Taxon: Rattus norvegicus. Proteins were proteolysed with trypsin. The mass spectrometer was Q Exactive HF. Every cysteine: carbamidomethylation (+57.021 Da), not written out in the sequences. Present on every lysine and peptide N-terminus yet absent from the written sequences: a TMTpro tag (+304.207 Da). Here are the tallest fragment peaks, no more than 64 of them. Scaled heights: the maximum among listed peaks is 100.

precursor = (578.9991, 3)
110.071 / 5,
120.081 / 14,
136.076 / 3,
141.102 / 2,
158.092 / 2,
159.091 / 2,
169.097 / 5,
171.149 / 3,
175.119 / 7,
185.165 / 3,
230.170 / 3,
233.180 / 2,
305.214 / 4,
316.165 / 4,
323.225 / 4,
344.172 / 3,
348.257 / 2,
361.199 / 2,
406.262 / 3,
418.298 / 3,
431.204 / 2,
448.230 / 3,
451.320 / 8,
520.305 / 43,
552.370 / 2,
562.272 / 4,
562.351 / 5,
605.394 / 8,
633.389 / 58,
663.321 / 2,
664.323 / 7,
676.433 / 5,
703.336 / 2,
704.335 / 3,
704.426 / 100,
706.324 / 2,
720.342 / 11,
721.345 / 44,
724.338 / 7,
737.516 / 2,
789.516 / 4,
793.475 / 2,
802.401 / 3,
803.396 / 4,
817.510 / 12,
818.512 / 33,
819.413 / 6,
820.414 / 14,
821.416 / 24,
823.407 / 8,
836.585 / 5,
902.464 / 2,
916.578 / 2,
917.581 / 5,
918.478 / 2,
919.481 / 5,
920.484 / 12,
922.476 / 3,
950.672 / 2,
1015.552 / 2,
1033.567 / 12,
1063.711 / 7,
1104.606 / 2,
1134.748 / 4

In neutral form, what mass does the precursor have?
M = (m/z − 1.00728) × 3 = 1733.975 Da.

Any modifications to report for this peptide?
Modifications to report: none.

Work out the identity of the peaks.
y1 175.119 | y2 361.199 | y3 448.230 | y4 562.272 | y5 663.321 | y6 720.342 | y7 819.413 | y8 918.478 | b1 406.262 | b2 520.305 | b3 633.389 | b4 704.426 | b5 817.510 | b6 916.578 | y1-NH3 158.092 | y2-NH3 344.172 | y3-NH3 431.204 | a3 605.394 | a4 676.433 | a5 789.516 | immonium W 159.091 | tag ion 305.214

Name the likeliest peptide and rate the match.
TNLALVVGTNSWR
Probability correct: 0.99
Alternative assignments: none found

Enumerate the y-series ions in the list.
y1, y2, y3, y4, y5, y6, y7 and y8.

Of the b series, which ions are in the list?
b1, b2, b3, b4, b5 and b6.